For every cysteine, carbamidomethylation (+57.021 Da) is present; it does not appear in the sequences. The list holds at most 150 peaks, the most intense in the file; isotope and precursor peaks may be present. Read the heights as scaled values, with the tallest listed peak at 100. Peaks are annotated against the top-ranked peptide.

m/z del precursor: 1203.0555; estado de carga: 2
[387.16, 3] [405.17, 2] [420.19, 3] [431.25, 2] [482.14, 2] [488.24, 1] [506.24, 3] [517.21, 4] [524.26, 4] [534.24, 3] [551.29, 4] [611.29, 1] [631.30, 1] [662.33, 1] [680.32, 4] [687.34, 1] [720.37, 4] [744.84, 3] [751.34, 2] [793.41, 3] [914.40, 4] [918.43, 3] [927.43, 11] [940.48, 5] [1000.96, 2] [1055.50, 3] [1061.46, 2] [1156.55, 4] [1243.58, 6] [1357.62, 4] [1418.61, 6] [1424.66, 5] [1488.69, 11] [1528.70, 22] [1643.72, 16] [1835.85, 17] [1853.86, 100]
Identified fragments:
ion	m/z
y(4)	551.29
y(5)	680.32
y(6)	793.41
y(7)	940.48
y(8)	1055.50
y(9)	1156.55
y(10)	1243.58
y(11)	1357.62
y(13)	1528.70
y(14)	1643.72
y(16)	1853.86
y(16)^2	927.43
y(17)^2	1000.96
y(16)-H2O	1835.85
y(16)-H2O^2	918.43
b(4)-H2O	387.16
b(5)-H2O	534.24
b(6)-H2O	631.30
Sequence: GLM[Oxidation]SFPLDGNNSTDFIEDW[Trp->Kynurenin]VK
Match confidence: fairly high
Mods: oxidation on M3 and oxidation to kynurenine on W19; Elemental formula: C106H157N25O37S; Calculated monoisotopic mass: 2404.0893 Da; Mass error: +3.0 ppm; Share of listed intensity explained: 78%; Bonds covered: 12 of 20

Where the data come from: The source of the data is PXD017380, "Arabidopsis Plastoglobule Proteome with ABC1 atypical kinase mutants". The sample was prepared from Arabidopsis thaliana. Conditions of this sample: strain: Col-0; time: 2.5 weeks growth; medium: soil, 16 hour photoperiod. Proteins were subjected to digestion with trypsin. Acquired on Q Exactive.